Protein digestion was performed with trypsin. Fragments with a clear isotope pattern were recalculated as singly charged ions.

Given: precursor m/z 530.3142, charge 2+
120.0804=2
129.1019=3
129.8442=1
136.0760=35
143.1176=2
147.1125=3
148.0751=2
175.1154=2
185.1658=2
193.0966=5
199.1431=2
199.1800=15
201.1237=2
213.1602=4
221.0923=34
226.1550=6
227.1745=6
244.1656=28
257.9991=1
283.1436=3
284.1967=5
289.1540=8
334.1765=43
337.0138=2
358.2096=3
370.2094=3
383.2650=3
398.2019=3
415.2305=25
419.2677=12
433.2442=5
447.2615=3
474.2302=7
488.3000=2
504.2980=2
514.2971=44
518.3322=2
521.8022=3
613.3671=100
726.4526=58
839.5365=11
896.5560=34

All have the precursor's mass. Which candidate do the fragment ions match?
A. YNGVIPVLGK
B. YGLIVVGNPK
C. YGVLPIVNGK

Candidate B, YGLIVVGNPK.

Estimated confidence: firm
Ion assignments:
y1	147.1125
y2	244.1656
y3	358.2096
y4	415.2305
y5	514.2971
y6	613.3671
y7	726.4526
y8	839.5365
y9	896.5560
b2	221.0923
b3	334.1765
b4	447.2615
y1-H2O	129.1019
y2-H2O	226.1550
y4-NH3	398.2019
a2	193.0966
a4	419.2677
p-NH3 2+	521.8022
int. IV-CO	185.1658
int. VV	199.1431
int. LI-CO	199.1800
int. IV	213.1602
int. LI	227.1745
int. GLI	284.1967
int. VVGN	370.2094
int. GLIV	383.2650
Imm-Y	136.0760